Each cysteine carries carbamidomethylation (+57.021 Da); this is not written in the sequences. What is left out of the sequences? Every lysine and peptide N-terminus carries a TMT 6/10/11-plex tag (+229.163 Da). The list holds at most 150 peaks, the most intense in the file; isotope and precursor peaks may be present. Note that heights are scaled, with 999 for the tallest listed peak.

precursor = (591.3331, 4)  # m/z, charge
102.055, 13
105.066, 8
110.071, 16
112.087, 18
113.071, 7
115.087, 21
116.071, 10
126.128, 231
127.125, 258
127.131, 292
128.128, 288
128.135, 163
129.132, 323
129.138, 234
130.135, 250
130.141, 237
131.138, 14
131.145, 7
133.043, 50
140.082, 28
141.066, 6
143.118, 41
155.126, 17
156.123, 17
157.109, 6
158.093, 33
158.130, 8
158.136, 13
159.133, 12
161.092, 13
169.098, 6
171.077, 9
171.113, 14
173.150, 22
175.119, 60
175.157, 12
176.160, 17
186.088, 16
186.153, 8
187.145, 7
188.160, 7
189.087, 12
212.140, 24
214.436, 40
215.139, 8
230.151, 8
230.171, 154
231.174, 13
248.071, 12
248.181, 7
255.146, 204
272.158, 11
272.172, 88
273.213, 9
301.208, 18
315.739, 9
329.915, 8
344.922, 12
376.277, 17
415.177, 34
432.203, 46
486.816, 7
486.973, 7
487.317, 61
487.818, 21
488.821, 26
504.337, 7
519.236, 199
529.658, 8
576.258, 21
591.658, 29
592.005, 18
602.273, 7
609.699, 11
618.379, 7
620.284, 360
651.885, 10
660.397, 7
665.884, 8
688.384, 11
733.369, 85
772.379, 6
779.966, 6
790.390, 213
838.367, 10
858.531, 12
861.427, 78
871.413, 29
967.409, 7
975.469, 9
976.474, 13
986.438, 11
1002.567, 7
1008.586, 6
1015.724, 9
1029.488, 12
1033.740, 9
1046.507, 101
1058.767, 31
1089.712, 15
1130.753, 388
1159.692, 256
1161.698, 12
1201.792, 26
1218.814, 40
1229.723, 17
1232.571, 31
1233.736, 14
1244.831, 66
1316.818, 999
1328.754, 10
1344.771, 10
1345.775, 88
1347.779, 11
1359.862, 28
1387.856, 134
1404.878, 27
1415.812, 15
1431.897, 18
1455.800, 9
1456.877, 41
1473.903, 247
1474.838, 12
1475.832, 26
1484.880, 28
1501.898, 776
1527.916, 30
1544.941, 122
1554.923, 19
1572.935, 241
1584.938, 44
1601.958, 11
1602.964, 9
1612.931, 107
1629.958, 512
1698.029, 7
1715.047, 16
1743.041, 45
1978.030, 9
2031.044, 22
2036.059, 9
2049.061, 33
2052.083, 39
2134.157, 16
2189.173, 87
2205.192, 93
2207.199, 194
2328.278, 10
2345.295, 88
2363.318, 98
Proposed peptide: AKKDADANAGLTSCPR, confident
Modifications: only the fixed ones; Error: -0.4 ppm; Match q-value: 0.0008; Organism: Homo sapiens; Observed mass: 2361.303 Da; Order taken from the database: none
Fragment annotation:
112.087	immonium R-NH3
126.128	reporter
127.125	reporter
127.131	reporter
128.128	reporter
128.135	reporter
129.132	reporter
129.138	reporter
130.135	reporter
130.141	reporter
131.138	reporter
131.145	reporter
133.043	immonium C(cam)
143.118	int(GL-CO)
157.109	y1-H2O
158.093	y1-NH3
161.092	int(TS-CO)
171.077	int(TS-H2O)
171.113	int(GL)
175.119	y1
186.088	int(AN)
187.145	int(LT-CO)
189.087	int(TS)
215.139	int(LT)
230.171	tag ion
231.174	tag ion isotope
248.071	int(SC)
255.146	y2-NH3
272.172	y2
273.213	a1
301.208	b1
415.177	y3-NH3
432.203	y3
519.236	y4
602.273	y5-H2O
620.284	y5
733.369	y6
772.379	y7-H2O
790.390	y7
861.427	y8
975.469	y9
1015.724	b3
1029.488	y10-NH3
1046.507	y10
1130.753	b4
1201.792	b5
1232.571	y12
1316.818	b6
1359.862	a7
1387.856	b7
1473.903	a8
1484.880	b8-NH3
1501.898	b8
1544.941	a9
1554.923	b9-H2O
1572.935	b9
1601.958	a10
1602.964	a10 isotope
1612.931	b10-NH3
1629.958	b10
1715.047	a11
1743.041	b11

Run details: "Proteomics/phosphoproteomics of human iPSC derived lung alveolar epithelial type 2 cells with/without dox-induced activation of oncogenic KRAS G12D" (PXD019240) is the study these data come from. Biological source: Homo sapiens. Enzyme: trypsin. Data acquired on Q Exactive HF-X. Where isotope peaks gave a fragment's charge, it was converted to its singly charged m/z.